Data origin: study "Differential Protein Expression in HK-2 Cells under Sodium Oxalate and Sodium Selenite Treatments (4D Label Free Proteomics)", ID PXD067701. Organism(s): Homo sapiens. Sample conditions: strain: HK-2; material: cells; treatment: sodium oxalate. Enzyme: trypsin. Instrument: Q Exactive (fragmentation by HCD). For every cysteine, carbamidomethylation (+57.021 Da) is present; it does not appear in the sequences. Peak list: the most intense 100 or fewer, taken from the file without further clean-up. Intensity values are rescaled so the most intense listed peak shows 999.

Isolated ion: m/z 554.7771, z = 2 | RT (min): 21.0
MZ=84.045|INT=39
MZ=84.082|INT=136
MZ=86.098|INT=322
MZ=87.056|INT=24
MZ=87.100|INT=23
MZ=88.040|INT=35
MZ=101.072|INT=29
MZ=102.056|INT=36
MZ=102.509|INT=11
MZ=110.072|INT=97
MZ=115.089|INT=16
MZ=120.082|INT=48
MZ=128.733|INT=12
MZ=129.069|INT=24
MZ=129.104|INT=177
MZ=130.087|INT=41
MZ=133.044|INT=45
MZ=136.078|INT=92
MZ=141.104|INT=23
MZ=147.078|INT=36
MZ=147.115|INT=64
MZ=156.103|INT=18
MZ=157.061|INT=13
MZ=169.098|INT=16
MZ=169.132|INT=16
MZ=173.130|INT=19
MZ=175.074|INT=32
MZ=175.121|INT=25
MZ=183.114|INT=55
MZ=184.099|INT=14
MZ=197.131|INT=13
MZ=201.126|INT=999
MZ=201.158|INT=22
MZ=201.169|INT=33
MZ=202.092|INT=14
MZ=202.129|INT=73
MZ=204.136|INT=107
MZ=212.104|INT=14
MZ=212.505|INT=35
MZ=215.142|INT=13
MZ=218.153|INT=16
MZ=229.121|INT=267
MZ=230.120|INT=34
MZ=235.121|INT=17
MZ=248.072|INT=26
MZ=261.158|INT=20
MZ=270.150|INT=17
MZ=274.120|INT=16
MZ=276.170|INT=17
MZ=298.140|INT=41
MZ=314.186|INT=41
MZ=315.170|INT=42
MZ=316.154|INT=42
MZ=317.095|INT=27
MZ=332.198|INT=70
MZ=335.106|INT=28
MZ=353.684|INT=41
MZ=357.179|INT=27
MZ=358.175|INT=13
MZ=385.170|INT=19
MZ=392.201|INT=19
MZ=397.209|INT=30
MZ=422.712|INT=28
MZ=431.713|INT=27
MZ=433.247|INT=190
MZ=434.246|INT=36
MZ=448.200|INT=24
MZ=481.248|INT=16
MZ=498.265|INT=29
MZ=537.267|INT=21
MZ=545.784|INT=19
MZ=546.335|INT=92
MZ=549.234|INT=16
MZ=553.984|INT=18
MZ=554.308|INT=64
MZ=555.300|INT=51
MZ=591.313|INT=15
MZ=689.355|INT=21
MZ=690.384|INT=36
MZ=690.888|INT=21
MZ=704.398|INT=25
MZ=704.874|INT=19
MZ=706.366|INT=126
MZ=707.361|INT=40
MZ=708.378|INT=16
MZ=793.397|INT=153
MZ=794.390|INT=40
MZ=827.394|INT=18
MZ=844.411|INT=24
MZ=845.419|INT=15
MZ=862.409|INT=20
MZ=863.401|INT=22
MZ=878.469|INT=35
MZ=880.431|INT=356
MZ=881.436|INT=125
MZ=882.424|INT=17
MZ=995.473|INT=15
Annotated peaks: 147.12 y1 +K, 204.14 y2 +G, 332.20 y3 +Q, 433.25 y4 +T, 546.34 y5 +I, 706.37 y6 +C, 353.68 y6++, 793.40 y7 +S, 880.43 y8 +S, 229.12 b2 +DL, 316.15 b3 +S, 129.10 y1-H2O, 130.09 y1-NH3, 314.19 y3-H2O, 315.17 y3-NH3, 863.40 y8-NH3, 431.71 y8-H2O++, 298.14 b3-H2O, 88.04 a1, 201.13 a2, 147.08 SS-CO internal, 175.07 SS internal, 197.13 IT-H2O internal, 215.14 IT internal, 248.07 SC internal, 317.10 SSC-H2O internal, 335.11 SSC internal, 84.05 Imm-Q-NH3, 84.08 Imm-K-NH3, 86.10 Imm-L/I, 101.07 Imm-Q, 133.04 Imm-C(cam), 87.10 Imm-L/I 13C, 434.25 y4 13C, 881.44 y8 13C
Assignment: DLSSCITQGK [confident]
Chemical formula: C44H77N13O18S
Calculated mass: 1107.5230 Da
Error: +15.0 ppm
Intensity explained: 70%
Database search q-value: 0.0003
Neutral mass: 1107.540 Da
Peptide ends: one end was not made by the enzyme
Residues the ladder does not order: D1-L2